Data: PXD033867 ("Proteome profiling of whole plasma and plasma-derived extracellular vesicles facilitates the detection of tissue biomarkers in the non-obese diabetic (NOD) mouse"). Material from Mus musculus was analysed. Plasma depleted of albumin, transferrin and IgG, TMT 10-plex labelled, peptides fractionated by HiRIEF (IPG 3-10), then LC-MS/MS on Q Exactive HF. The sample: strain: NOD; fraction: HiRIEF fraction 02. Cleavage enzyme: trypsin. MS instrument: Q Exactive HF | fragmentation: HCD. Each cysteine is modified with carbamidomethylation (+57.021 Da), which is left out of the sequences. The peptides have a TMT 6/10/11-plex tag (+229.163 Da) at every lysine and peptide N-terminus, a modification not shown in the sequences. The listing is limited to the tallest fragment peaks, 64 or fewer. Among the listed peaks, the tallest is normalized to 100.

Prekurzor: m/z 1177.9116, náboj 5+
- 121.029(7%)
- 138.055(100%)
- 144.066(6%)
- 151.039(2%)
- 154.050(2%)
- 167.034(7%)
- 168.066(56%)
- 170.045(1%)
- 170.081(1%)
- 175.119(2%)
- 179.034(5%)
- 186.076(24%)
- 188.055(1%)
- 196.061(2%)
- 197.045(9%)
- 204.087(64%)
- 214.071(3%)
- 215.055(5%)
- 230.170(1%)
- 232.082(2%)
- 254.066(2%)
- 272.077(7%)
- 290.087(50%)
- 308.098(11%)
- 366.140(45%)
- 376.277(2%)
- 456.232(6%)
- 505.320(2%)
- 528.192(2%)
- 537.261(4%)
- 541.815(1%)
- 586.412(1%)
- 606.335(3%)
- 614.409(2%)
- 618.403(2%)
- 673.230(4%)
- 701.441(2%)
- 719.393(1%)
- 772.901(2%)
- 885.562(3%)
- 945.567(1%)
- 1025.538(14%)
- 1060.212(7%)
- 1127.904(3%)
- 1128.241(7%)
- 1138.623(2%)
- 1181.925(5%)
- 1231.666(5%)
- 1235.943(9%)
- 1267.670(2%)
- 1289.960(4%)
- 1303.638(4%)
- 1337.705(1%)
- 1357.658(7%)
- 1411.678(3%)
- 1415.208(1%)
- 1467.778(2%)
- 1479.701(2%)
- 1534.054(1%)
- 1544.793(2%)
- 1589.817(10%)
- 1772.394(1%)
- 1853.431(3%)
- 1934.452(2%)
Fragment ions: none made
Ranking: no reliable match